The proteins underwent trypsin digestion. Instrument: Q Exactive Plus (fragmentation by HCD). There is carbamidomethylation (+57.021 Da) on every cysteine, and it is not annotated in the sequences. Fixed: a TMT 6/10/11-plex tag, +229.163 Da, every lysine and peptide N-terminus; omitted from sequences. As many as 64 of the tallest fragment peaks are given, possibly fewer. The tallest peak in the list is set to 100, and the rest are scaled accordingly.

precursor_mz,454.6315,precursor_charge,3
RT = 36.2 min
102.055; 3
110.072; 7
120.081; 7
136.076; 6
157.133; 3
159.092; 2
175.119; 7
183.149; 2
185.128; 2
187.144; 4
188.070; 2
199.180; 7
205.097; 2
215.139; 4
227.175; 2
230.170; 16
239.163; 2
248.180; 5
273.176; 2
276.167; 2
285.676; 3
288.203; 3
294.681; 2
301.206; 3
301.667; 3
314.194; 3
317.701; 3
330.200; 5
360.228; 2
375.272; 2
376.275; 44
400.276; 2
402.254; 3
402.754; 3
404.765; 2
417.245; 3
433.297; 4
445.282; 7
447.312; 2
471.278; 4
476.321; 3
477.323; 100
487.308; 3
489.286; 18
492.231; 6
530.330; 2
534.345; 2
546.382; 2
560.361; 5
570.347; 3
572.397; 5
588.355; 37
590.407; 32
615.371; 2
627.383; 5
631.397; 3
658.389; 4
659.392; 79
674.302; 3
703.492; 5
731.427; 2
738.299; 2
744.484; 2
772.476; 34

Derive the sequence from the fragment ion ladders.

The precursor at m/z 454.6315 with charge 3+ has a neutral mass of 1360.873 Da.

y series | from C-terminus | start H2O + H+ (19.018):
y1 376.275: +357.257 = K(+229.16)
y2 477.323: +101.048 = T
y3 590.407: +113.084 = L/I
y4 703.492: +113.085 = L/I
End of the y ladder to MH+: 658.39 = a gap (residues unknown)

We read the b series from the N-terminus, starting from a proton (1.007):
b1 301.206: +300.199 = A with the terminal +229.16
b2 402.254: +101.048 = T
b3 489.286: +87.032 = S
b4 588.355: +99.069 = V
b5 659.392: +71.037 = A
b6 772.476: +113.084 = L/I
(MH+ - H2O) less the final b ion: 571.39 = a gap (residues unknown)

The matched peptide reads ATSVALITK and has a calculated mass of 1360.870 Da. The ladders do not distinguish L from I.

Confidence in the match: very strong
Fragment ions: 157.133 AL-CO internal | 185.128 AL internal | 187.144 IT-CO internal | 199.180 LI-CO internal | 215.139 IT internal | 227.175 LI internal | 230.170 whole tag | 239.163 y2^2 | 301.206 b1 | 376.275 y1 | 402.254 b2 | 471.278 b3-H2O | 477.323 y2 | 489.286 b3 | 560.361 a4 | 570.347 b4-H2O | 572.397 y3-H2O | 588.355 b4 | 590.407 y3 | 631.397 a5 | 659.392 b5 | 703.492 y4 | 744.484 a6 | 772.476 b6